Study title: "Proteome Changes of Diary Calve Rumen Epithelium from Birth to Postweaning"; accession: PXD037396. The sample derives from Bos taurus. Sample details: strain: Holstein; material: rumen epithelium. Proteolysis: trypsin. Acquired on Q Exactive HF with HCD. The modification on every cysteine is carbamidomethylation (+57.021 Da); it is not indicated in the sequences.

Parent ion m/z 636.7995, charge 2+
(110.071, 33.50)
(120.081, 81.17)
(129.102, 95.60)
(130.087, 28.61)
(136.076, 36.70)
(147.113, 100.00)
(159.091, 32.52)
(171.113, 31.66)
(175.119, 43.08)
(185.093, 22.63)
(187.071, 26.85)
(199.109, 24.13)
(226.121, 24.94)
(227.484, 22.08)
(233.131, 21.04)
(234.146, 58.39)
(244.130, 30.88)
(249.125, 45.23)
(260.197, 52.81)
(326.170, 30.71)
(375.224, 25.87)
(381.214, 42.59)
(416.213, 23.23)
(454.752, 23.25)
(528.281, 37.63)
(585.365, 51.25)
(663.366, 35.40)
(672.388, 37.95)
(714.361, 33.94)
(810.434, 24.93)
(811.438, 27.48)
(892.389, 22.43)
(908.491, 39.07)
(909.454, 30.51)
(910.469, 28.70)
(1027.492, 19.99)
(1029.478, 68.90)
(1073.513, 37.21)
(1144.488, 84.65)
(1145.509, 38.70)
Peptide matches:
1. KDAEDWFFSK | confident
Modifications: none | Elemental formula: C60H81N13O18 | Precursor mass error: +1.7 ppm | Intensity explained: 49% | Cleavages seen: 7 of 9 | Stretches of unproven order: A3-D5
Assigned peaks: y1+ = 147.113, y1-H2O+ = 129.102, y9+ = 1144.488, imm(F) = 120.081, y8+ = 1029.478, y2+ = 234.146, y3+ = 381.214, y4+ = 528.281, y5+ = 714.361, imm(W) = 159.091, b2+ = 244.130, y1-NH3+ = 130.087, internal DA = 187.071, b2-H2O+ = 226.121, b7+ = 892.389